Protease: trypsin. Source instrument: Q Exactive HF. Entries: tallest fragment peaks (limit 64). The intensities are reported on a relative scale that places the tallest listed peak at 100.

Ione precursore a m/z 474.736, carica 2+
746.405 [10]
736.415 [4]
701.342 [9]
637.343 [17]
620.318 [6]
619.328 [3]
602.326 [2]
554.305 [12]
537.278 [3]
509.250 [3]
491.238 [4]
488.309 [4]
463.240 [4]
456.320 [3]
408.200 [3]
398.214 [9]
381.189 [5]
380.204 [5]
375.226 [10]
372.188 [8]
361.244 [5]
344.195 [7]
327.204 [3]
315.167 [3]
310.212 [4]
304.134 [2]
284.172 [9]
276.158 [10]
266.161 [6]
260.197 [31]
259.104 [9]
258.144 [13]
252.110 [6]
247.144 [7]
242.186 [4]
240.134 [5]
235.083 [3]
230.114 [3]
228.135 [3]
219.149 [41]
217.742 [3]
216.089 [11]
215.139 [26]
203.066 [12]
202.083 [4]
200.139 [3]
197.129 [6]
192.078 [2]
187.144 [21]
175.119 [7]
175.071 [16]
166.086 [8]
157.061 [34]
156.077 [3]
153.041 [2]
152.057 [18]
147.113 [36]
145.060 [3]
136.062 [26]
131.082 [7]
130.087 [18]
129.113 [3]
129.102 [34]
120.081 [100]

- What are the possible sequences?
  SDGSNLVEK, very high, 99%

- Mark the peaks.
  129.102 (y1-H2O) | 130.087 (y1-NH3) | 147.113 (y1) | 175.071 (a2) | 203.066 (b2) | 258.144 (y2-H2O) | 276.158 (y2) | 375.226 (y3) | 488.309 (y4) | 746.405 (y7)

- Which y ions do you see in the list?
  y1, y2, y3, y4 and y7.

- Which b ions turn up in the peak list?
  b2.

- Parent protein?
  Alanine--tRNA ligase (alaS, B4EUV7, Proteus mirabilis), residues 723 to 731.

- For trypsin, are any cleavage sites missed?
  It has none.